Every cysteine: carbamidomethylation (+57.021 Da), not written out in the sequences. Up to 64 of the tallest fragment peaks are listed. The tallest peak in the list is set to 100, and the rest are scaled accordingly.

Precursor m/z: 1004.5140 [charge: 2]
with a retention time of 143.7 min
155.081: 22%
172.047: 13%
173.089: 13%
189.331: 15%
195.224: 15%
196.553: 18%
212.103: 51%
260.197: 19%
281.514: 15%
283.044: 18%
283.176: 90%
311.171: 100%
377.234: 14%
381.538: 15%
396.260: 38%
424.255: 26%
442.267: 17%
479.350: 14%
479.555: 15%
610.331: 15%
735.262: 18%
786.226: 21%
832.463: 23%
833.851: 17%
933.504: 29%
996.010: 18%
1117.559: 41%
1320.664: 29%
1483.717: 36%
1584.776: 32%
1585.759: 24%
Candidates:
1. PGGVLTYCNLTSWGELLK (firm)
Elemental formula: C91H142N22O27S; Theoretical neutral mass: 2007.0135 Da; Intensity explained: 60%; From protein: guanidinoacetate N-methyltransferase (GAMT, A0A671VCU1); Species: Sparus aurata; Measured neutral mass: 2007.013 Da; Order not shown by the fragments: P1-G2, C8-L10, S12-L16, L17-K18
Fragment annotation: 311.171 is b4, 283.176 is a4, 212.103 is b3, 396.260 is a5, 1483.717 is y12, 1584.776 is y13, 933.504 is y8, 1320.664 is y11, 424.255 is b5, 832.463 is y7, 155.081 is b2, 260.197 is y2

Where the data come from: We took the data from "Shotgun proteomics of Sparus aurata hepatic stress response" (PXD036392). The sample under study is from Sparus aurata. Sample details: material: liver; trial: overcrowding; time: 54 days. Digestion of the proteins employed trypsin. The data come from Q Exactive.